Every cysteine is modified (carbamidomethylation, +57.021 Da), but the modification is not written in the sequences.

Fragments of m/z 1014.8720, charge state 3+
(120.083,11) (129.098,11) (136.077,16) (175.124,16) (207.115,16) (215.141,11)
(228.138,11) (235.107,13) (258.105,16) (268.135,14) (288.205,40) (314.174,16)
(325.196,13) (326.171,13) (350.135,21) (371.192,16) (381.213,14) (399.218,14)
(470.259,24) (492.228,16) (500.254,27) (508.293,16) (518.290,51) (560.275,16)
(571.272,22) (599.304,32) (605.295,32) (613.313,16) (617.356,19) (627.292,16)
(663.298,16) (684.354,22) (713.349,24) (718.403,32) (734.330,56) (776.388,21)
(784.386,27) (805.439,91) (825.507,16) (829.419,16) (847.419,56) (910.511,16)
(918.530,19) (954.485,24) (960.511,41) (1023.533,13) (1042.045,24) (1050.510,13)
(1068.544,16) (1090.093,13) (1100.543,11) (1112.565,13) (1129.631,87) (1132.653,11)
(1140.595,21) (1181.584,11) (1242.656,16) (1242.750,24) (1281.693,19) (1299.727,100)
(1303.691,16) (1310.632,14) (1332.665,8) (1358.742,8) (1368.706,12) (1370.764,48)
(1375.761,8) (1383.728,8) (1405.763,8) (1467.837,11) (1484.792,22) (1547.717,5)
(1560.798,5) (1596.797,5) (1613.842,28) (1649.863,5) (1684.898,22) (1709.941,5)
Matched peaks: 288.205 y2; 518.290 y4; 617.356 y5; 718.403 y6; 805.439 y7; 918.530 y8; 508.293 y9++; 1129.631 y10; 1299.727 y12; 1370.764 y13; 1484.792 y14; 1613.842 y15; 1684.898 y16; 1042.045 y20++; 235.107 b2; 605.295 b6; 734.330 b7; 847.419 b8; 960.511 b9; 1358.742 b13; 1281.693 y12-H2O; 1596.797 y15-NH3; 1090.093 y21-NH3++; 829.419 b8-H2O; 207.115 a2; 215.141 int(TL); 350.135 int(YAD); 371.192 int(ADAL); 470.259 int(PSTLA); 599.304 int(PSTLAE); 136.077 imm Y
Leading candidate: AYADALEIIPSTLAENAGLNPISTVTELR [confident]
Chemical formula: C134H220N34O46
Monoisotopic mass: 3041.5921 Da
Precursor mass error: +0.7 ppm
Share of listed intensity explained: 59%
Backbone bonds with an ion: 18 of 28
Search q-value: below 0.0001

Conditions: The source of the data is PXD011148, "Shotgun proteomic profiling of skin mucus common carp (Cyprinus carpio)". The sample was obtained from Cyprinus carpio. The protease here was trypsin. Mass spectrometer: TripleTOF 5600.